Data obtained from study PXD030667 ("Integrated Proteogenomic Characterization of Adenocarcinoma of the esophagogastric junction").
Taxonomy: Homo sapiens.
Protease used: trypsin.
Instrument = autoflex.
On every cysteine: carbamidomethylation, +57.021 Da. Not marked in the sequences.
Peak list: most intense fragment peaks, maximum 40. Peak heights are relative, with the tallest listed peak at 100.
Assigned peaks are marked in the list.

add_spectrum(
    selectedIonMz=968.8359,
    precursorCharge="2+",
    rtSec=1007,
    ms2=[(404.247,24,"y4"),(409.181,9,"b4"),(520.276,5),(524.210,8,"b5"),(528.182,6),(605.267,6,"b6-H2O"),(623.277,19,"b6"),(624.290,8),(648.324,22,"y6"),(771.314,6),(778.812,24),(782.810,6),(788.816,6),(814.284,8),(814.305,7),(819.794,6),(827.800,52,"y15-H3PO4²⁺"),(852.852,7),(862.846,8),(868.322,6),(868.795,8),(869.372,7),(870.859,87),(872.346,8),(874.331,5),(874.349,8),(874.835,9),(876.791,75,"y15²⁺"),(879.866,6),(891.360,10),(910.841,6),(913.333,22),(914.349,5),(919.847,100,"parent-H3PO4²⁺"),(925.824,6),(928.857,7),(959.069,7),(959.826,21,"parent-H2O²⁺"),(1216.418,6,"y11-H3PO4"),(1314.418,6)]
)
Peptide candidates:
- SPHSDVGCS(ph)S(ph)DEDGTVK 0.90
Chemical formula: C69H111N21O38P2S
Intensity explained: 53%
Bonds covered: 6 of 16
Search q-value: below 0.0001
Protein match: Inactive tyrosine-protein kinase transmembrane receptor ROR1 (ROR1, Q01973)
Protein positions: 568-584
Measured neutral mass: 1935.657 Da